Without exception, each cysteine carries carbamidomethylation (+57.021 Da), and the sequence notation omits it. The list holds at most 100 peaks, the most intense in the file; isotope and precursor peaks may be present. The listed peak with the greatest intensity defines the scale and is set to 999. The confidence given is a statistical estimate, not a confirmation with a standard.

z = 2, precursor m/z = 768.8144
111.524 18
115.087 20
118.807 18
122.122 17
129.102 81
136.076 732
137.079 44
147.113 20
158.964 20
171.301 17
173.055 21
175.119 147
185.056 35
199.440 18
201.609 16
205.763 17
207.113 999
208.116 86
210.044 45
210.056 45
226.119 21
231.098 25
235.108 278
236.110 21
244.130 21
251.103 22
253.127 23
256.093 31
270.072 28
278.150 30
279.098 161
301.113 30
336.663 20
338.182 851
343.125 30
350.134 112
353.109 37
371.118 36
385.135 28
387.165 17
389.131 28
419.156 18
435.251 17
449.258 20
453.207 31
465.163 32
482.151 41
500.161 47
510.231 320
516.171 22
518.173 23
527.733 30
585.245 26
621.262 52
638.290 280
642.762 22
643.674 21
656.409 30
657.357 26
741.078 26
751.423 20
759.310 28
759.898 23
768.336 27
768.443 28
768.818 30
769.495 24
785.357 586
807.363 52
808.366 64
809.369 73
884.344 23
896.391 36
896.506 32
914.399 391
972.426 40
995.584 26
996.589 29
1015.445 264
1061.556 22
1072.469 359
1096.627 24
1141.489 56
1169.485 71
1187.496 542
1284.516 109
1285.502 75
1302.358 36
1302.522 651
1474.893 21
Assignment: AYDN[Deamidated]GTEFQGDYR
Probability correct: 99%
Lower-ranked matches: none close
Mods: deamidation on N4
Chemical formula: C66H89N17O26
Monoisotopic mass: 1535.6165 Da
Mass error: -1.4 ppm
Cleavages seen: 11 of 12
Protein: Uncharacterized protein (NVIE_013950, A0A060HK17)
Protein's organism: Nitrososphaera viennensis
Neutral mass: 1535.614 Da
Marked peaks: 136.076 -> immonium Y, 137.079 -> immonium Y M+1, 173.055 -> int(N[Deamidated]G), 175.119 -> y1+, 207.113 -> a2+, 208.116 -> a2+ M+1, 231.098 -> int(TE), 235.108 -> b2+, 236.110 -> b2+ M+1, 251.103 -> int(YD-CO), 279.098 -> int(YD), 301.113 -> int(QGD), 338.182 -> y2+, 350.134 -> b3+, 389.131 -> int(DN[Deamidated]GT), 453.207 -> y3+, 465.163 -> b4+, 510.231 -> y4+, 527.733 -> y9-H2O++, 585.245 -> y10-H2O++, 621.262 -> y5-NH3+, 638.290 -> y5+, 642.762 -> y11-H2O++, 768.818 -> p++, 785.357 -> y6+, 896.391 -> y7-H2O+, 914.399 -> y7+, 1015.445 -> y8+, 1072.469 -> y9+, 1169.485 -> y10-H2O+, 1187.496 -> y10+, 1284.516 -> y11-H2O+, 1285.502 -> y11-NH3+, 1302.522 -> y11+

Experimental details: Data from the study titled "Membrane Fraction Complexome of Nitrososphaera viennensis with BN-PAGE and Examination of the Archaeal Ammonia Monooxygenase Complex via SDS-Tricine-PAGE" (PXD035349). The sample under study is from Nitrososphaera viennensis EN76. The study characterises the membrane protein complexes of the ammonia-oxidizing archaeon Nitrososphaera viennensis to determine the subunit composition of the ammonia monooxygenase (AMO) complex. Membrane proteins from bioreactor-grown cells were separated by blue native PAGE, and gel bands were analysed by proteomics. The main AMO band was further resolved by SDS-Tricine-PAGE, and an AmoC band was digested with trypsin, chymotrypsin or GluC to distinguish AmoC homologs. The sample: strain: EN76; material: membrane fraction; medium: freshwater medium with ammonium chloride and pyruvate; setting: continuous bioreactor culture; extract: n-dodecyl-beta-D-maltoside solubilised membrane proteins, gel bands. Protease used: trypsin. The measurements were made on Q Exactive HF. These are deconvoluted peaks, so an ion of higher charge, the precursor included, can appear at its 1+ m/z.